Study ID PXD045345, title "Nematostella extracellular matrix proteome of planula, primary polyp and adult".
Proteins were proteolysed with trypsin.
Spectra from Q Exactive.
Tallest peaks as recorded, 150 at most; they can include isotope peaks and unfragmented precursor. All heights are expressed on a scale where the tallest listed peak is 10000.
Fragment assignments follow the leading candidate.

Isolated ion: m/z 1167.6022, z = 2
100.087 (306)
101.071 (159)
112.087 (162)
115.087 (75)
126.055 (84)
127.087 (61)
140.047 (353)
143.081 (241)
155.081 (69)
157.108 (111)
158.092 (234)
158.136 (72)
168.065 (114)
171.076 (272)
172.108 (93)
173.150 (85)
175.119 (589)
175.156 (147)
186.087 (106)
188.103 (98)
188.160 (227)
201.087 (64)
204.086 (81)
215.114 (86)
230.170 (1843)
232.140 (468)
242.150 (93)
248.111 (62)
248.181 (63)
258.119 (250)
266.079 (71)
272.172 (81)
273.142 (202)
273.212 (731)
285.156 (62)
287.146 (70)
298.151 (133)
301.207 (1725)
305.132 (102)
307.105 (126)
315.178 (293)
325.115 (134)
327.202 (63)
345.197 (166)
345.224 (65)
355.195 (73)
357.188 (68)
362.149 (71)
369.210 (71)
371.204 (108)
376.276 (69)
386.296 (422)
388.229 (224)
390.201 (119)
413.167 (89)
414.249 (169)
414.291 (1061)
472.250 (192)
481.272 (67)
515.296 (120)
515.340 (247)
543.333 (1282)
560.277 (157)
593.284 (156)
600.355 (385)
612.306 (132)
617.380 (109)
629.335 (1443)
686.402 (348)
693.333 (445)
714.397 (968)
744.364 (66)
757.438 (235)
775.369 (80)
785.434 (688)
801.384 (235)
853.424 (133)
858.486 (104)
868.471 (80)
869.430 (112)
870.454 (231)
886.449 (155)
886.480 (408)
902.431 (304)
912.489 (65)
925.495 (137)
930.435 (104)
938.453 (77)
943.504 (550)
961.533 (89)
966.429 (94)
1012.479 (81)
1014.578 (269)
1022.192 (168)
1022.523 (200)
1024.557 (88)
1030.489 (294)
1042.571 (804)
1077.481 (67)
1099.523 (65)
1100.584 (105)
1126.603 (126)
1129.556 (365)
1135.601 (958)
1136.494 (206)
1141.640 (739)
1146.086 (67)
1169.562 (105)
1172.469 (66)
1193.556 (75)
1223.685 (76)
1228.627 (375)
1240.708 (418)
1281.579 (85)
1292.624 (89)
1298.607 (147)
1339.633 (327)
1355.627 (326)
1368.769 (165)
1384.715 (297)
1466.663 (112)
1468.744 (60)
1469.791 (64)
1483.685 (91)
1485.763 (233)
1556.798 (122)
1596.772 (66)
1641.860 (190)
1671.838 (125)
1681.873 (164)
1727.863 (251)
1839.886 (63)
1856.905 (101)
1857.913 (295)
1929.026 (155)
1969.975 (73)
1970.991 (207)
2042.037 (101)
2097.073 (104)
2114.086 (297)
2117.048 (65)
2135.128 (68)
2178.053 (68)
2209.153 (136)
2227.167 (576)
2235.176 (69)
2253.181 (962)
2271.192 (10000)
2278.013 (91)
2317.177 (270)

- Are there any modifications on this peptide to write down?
  Yes, this peptide carries a TMT 6/10/11-plex tag on the N-terminus and oxidation on M19.

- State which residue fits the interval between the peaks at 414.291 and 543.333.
  A residue mass of 129.043, that of glutamate (E), matches the observed gap of 129.042.

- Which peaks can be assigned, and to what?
  * 175.119 = y1
* 232.140 = y2
* 693.333 = y6
* 966.429 = y9
* 1193.556 = y11
* 1292.624 = y12
* 301.207 = b1
* 414.291 = b2
* 543.333 = b3
* 600.355 = b4
* 714.397 = b5
* 785.434 = b6
* 886.480 = b7
* 943.504 = b8
* 1042.571 = b9
* 1141.640 = b10
* 1240.708 = b11
* 1368.769 = b12
* 1641.860 = b15
* 157.108 = y1-H2O
* 158.092 = y1-NH3
* 215.114 = y2-NH3
* 315.178 = y3-CH4SO
* 362.149 = y3-NH3
* 414.249 = y4-CH4SO
* 515.296 = y5-CH4SO
* 629.335 = y6-CH4SO
* 744.364 = y7-CH4SO
* 801.384 = y8-CH4SO
* 902.431 = y9-CH4SO
* 1030.489 = y10-CH4SO
* 1129.556 = y11-CH4SO
* 1228.627 = y12-CH4SO
* 1384.715 = y14-CH4SO
* 1485.763 = y15-CH4SO
* 1556.798 = y16-CH4SO
* 1727.863 = y18-CH4SO
* 1856.905 = y19-CH4SO
* 868.471 = b7-H2O
* 925.495 = b8-H2O
* 1024.557 = b9-H2O
* 1223.685 = b11-NH3
* 273.212 = a1
* 386.296 = a2
* 515.340 = a3
* 686.402 = a5
* 757.438 = a6
* 858.486 = a7
* 1014.578 = a9
* 1135.601 = p-CH4SO²⁺
* 327.202 = VVQ internal
* 101.071 = Imm-Q
* 112.087 = Imm-R-NH3
* 230.170 = whole tag

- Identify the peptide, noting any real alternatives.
  [+229.1629]-ALEGNATGVVVQTGDNTVM[+15.9949]GR
Confidence: high, 99%

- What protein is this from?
  Sodium/potassium-transporting ATPase subunit alpha (NEMVEDRAFT_v1g186331, A7S6M1), residues 277 to 297.

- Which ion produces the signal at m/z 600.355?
  m/z 600.355 = b4; the first 4 residues (ALEG), charge 1+.

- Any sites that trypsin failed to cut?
  It has none.

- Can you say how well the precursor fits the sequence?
  We calculate m/z 1167.5997, so the error is +2.2 ppm.